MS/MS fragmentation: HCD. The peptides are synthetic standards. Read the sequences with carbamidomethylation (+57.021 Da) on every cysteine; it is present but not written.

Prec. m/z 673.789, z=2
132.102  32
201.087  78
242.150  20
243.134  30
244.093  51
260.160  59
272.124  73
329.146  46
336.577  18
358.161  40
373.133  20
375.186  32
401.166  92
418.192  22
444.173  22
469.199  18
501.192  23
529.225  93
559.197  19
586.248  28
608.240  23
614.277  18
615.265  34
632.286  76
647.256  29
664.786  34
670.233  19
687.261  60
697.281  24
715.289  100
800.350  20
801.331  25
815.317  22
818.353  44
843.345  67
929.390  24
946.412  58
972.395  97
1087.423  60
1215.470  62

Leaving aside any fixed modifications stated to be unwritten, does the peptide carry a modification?
Negative.

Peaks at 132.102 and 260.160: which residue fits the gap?
The step is 128.058; glutamine (Q) has residue mass 128.059 and matches it.

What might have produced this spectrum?
AEAEQGEQEDQL
Confidence: 99%

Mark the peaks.
- 132.10: y1
- 201.09: b2
- 242.15: y2-18
- 243.13: y2-17
- 244.09: internal DQ
- 260.16: y2
- 272.12: b3
- 329.15: internal AEQ
- 358.16: y3-17
- 373.13: internal QED
- 375.19: y3
- 401.17: b4
- 444.17: internal EQGE
- 501.19: internal QEDQ
- 529.23: b5
- 586.25: b6
- 614.28: y5-18
- 615.27: y5-17
- 632.29: y5
- 664.79: precursor-18(2+)
- 697.28: b7-18
- 715.29: b7
- 800.35: y7-18
- 801.33: y7-17
- 818.35: y7
- 843.35: b8
- 929.39: y8-17
- 946.41: y8
- 972.40: b9
- 1087.42: b10
- 1215.47: b11

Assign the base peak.
The m/z 715.289 peak is b7, meaning the first 7 residues (AEAEQGE), charge 1+.

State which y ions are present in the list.
y1, y2, y3, y5, y7 and y8.

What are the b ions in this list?
b2, b3, b4, b5, b6, b7, b8, b9, b10 and b11.